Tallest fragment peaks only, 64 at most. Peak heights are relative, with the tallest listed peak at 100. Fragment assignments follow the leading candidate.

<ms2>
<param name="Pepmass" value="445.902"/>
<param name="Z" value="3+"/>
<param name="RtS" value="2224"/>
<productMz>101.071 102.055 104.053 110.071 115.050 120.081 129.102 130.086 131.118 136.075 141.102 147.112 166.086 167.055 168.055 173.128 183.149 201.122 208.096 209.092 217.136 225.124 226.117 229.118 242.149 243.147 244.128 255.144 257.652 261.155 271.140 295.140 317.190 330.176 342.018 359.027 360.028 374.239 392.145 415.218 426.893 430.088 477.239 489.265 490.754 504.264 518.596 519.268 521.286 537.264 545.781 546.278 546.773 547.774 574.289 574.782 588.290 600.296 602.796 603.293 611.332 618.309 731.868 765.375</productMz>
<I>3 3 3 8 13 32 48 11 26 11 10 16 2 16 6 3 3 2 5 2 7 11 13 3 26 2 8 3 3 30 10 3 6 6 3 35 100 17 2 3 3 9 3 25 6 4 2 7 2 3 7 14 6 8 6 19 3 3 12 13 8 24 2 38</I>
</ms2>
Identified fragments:
147.11  y1 +K
261.16  y2 +N
374.24  y3 +L
489.27  y4 +D
618.31  y5 +E
765.38  y6 +F
504.26  y7²⁺ +K[GG]
547.77  y8²⁺ +S
242.15  b2 +IQ
129.10  y1-H2O
130.09  y1-NH3
244.13  y2-NH3
600.30  y5-H2O
602.80  y9-H2O²⁺
603.29  y9-NH3²⁺
225.12  b2-NH3
392.15  internal-FED
101.07  Q immonium
102.06  E immonium
120.08  F immonium
Top hit: IQSK[GG]FEDLNK
Match confidence: very high, 99%
Mods: a diglycine remnant of ubiquitin on K4; Calculated mass: 1334.6830 Da; Matched intensity: 45%; Cleavages seen: 8 of 9; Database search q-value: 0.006; Neutral mass: 1334.684 Da; Termini: one end was not made by the enzyme; Residues whose order the peaks leave open: I1-Q2

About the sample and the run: Sample source (organism): Mus musculus. Sample conditions: material: macrophages; treatment: interleukin-4; extract: K-ε-GG ubiquitin remnant peptide enrichment. The digestion used trypsin. Instrument: Q Exactive, HCD.